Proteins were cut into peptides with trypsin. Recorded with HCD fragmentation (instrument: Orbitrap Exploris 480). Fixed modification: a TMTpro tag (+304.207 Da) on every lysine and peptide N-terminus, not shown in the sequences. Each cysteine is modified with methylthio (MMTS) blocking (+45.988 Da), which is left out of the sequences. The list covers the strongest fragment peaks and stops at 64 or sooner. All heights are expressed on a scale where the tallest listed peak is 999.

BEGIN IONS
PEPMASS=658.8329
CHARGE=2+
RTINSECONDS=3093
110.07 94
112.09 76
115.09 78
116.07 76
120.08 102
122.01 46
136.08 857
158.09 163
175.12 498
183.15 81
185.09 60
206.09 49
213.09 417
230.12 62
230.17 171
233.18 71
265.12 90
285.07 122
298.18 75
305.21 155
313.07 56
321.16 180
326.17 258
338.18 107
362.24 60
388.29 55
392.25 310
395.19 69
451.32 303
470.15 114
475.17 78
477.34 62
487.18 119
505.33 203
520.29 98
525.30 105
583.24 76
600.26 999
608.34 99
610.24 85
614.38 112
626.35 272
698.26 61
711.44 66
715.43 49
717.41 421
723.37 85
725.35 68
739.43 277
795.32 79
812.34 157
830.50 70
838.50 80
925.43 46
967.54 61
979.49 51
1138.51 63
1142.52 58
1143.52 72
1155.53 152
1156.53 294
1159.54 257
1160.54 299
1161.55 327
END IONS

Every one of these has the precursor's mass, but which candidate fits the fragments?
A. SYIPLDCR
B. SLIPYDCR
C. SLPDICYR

SLPDICYR, choice C. Matched b and y ions by option: 3 for A, 5 for B and 11 for C.

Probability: 0.99
Peaks accounted for:
- y4, 600.26
- imm. Y, 136.08
- y1, 175.12
- b4, 717.41
- internal PD, 213.09
- b1, 392.25
- internal LPD, 326.17
- b2, 505.33
- y2-NH3, 321.16
- y1-NH3, 158.09
- y6, 812.34
- cleaved tag, 305.21
- internal CY-CO, 285.07
- y3, 487.18
- y3-NH3, 470.15
- y2, 338.18
- y6-NH3, 795.32
- internal PDIC, 475.17
- y4-NH3, 583.24
- imm. R-NH3, 112.09
- b5, 830.50
- a2, 477.34
- y5-NH3, 698.26
- internal PD-CO, 185.09
- internal CY, 313.07
- b6, 979.49
- y7, 925.43